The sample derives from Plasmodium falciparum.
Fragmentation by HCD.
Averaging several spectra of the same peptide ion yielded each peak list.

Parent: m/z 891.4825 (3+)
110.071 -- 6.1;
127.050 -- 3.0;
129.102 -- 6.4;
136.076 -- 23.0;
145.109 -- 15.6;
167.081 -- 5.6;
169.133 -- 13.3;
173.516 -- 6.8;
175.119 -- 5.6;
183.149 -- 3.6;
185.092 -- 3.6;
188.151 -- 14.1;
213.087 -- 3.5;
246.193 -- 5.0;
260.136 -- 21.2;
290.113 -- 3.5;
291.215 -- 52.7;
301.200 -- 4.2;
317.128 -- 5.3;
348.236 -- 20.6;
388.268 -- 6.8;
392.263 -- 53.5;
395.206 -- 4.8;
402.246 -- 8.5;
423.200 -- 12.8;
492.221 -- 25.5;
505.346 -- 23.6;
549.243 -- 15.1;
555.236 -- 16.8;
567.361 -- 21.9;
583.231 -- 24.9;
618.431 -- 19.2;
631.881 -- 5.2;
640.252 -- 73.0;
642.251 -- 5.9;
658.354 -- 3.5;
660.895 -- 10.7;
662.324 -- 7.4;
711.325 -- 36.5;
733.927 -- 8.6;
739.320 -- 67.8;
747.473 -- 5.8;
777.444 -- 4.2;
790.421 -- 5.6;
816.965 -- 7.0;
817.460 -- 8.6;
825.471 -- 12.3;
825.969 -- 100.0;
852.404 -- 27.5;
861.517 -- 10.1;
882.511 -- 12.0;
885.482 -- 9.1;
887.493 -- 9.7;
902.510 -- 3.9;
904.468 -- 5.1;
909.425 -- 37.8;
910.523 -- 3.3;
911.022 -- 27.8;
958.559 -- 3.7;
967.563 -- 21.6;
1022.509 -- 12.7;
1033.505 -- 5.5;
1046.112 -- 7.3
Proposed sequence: [iTRAQ4plex]-DYC[Carbamidomethyl]GVLGLPSFGEK[iTRAQ4plex]NELLTK[iTRAQ4plex]
P(correct): 99%
Modified residues: an iTRAQ 4-plex tag on the N-terminus, carbamidomethylation on C3, an iTRAQ 4-plex tag on K14 and an iTRAQ 4-plex tag on K20
Chemical formula: C112[13C]9H194N27[15N]3O35S
Calculated mass: 2671.4257 Da
Residues the ladder does not order: F11-G12
Peak identities: 291.22 (y1) | 392.26 (y2) | 505.35 (y3) | 618.43 (y4) | 747.47 (y5) | 861.52 (y6) | 567.36 (y7++) | 631.88 (y8++) | 733.93 (y10++) | 777.44 (y11++) | 825.97 (y12++) | 882.51 (y13++) | 911.02 (y14++) | 967.56 (y15++) | 260.14 (b1) | 423.20 (b2) | 583.23 (b3) | 640.25 (b4) | 739.32 (b5) | 852.40 (b6) | 909.43 (b7) | 1022.51 (b8) | 816.97 (y12-H2O++) | 817.46 (y12-NH3++) | 902.51 (y14-NH3++) | 958.56 (y15-H2O++) | 395.21 (a2) | 555.24 (a3) | 711.33 (a5) | 885.48 (precursor-H2O+++) | 167.08 (int PS-H2O) | 185.09 (int PS) | 317.13 (int C[Carbamidomethyl]GV) | 402.25 (int EK[iTRAQ4plex]) | 790.42 (int PSFGEK[iTRAQ4plex]) | 136.08 (imm Y) | 145.11 (whole tag)